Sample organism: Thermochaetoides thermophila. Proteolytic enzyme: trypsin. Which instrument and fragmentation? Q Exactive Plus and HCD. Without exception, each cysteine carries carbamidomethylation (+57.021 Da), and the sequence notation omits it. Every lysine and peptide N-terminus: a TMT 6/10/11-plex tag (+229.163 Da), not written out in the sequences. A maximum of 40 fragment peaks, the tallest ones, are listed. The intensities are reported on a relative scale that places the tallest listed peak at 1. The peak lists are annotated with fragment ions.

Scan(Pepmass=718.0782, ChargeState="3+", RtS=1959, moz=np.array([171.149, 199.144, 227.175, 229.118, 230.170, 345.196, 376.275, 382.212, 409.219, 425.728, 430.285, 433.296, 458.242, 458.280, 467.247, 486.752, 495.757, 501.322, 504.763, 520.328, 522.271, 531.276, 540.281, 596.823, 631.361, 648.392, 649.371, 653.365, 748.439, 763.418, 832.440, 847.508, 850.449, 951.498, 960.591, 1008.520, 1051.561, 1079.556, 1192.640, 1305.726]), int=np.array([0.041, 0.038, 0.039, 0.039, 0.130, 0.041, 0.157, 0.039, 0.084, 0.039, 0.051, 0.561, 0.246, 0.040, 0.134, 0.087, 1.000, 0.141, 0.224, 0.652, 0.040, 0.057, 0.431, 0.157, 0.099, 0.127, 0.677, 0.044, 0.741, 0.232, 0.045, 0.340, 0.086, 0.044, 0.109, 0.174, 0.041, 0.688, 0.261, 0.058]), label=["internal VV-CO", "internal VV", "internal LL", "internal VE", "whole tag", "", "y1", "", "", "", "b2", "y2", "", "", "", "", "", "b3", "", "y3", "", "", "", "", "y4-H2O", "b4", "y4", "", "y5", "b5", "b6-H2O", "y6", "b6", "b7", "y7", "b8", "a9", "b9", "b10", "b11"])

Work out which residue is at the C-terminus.
That is lysine (K).

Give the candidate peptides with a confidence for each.
SLAFDSTGALLVVESGK
Match confidence: 0.99

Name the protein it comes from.
Pyrroloquinoline quinone-dependent pyranose dehydrogenase beta-propeller domain-containing protein (CTHT_0064430, G0SEP0, Chaetomium thermophilum), residues 54 to 70.

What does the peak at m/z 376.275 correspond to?
The peak at m/z 376.275 is the ion y1, which here means the last residue (K), charge 1+.